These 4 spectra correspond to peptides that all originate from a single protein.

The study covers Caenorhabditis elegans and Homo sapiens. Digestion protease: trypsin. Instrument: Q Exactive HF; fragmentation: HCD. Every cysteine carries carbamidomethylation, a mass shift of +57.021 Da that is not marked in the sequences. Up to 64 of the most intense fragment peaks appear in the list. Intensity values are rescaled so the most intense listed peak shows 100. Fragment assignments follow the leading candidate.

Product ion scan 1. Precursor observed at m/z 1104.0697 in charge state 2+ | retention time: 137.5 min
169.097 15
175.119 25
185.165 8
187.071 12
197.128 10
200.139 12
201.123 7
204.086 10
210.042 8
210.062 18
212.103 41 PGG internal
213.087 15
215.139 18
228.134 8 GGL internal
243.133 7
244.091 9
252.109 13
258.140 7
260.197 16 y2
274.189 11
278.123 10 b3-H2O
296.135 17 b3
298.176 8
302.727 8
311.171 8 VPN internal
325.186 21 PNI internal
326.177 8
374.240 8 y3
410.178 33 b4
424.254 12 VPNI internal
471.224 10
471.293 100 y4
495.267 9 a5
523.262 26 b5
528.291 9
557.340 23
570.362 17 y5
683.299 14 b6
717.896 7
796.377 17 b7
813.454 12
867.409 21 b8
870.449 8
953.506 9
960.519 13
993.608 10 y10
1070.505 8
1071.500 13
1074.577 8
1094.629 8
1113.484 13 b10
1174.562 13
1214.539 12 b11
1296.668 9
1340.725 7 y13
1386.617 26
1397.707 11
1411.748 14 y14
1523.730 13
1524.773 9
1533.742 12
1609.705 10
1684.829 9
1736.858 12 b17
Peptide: ASHNICLAMDTPGGLVVPNIK - confident, 99%

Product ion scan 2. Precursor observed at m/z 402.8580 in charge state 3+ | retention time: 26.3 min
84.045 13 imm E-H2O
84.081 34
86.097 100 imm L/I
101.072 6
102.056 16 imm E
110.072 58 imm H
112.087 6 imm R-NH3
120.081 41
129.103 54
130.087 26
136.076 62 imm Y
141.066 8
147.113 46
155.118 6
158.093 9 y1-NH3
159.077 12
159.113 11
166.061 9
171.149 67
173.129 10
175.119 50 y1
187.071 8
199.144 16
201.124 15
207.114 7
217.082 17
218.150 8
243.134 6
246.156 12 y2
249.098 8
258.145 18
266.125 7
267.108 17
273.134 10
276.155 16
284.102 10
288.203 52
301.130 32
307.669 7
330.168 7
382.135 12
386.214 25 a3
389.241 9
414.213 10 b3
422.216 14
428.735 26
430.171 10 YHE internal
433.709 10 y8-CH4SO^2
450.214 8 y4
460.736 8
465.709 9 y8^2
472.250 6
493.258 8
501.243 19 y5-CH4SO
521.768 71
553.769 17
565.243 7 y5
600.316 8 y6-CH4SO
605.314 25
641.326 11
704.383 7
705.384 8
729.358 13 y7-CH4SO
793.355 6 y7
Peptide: LYHEVDGM[Oxidation]AR - confident, 99%

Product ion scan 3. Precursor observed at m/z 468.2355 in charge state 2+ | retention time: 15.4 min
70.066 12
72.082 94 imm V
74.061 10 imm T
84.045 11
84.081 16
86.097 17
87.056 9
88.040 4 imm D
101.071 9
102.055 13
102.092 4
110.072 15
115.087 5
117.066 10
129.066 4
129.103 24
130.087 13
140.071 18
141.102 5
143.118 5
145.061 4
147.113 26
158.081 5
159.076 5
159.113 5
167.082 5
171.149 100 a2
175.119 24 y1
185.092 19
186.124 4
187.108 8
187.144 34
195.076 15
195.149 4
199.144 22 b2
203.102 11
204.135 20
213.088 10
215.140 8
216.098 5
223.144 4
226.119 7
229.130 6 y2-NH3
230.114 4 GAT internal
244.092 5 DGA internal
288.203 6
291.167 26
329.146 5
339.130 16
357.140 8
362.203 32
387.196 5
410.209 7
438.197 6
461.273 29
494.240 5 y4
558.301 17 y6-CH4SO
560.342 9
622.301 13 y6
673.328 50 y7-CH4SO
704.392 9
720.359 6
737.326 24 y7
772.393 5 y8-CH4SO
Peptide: VVDGATM[Oxidation]AR - confident, 98%

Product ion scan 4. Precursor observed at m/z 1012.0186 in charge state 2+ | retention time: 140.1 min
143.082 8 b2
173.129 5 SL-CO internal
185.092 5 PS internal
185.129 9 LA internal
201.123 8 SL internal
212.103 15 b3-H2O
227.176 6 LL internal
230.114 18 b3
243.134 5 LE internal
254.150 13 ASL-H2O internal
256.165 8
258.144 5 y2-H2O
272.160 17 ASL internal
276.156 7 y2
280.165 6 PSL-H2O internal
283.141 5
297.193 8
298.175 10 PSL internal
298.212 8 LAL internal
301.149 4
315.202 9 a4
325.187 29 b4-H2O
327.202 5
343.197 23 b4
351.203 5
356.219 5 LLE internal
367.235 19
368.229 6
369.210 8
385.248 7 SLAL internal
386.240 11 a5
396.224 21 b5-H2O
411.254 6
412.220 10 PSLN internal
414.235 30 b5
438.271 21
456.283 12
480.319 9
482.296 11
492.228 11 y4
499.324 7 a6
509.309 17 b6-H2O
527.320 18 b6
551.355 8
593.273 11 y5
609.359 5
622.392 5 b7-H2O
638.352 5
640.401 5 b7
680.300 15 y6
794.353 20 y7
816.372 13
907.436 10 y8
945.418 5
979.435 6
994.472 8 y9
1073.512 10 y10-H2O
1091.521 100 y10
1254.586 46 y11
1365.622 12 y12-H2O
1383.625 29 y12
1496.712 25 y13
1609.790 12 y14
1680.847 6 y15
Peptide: AASLALLEYPSLNSTTDEK - confident, 99%

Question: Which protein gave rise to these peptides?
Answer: Lipoamide acyltransferase component of branched-chain alpha-keto acid dehydrogenase complex, mitochondrial (dbt-1, Q23571, Caenorhabditis elegans).

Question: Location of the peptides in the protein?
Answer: LYHEVDGMAR (87-96), AASLALLEYPSLNSTTDEK (280-298), ASHNICLAMDTPGGLVVPNIK (306-326), VVDGATMAR (420-428).

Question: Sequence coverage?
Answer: 59/448 residues (13%).